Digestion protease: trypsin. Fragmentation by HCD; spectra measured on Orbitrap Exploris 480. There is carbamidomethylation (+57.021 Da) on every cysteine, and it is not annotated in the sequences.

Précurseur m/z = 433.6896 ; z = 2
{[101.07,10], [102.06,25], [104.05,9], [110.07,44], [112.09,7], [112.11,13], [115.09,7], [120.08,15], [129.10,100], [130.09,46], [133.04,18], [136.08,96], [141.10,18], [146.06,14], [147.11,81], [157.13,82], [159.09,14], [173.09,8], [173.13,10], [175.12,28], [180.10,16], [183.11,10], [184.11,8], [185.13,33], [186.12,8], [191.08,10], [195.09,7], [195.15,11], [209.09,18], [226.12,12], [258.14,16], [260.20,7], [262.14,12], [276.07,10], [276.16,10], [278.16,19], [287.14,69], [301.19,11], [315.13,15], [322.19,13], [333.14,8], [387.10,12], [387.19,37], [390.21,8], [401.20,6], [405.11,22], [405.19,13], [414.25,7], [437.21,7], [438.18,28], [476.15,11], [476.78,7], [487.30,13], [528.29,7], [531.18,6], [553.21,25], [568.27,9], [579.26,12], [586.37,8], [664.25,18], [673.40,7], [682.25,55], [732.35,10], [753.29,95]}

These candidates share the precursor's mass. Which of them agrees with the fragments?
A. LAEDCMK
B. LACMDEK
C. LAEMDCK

LAEDCMK, labeled A.

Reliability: high
Annotation:
102.06 immonium E
104.05 immonium M
129.10 y1-H2O
130.09 y1-NH3
133.04 immonium C(cam)
147.11 y1
157.13 a2
185.13 b2
278.16 y2
387.10 int(EDC-H2O)
405.11 int(EDC)
438.18 y3
476.15 int(AEDC)
553.21 y4
664.25 y5-H2O
682.25 y5
753.29 y6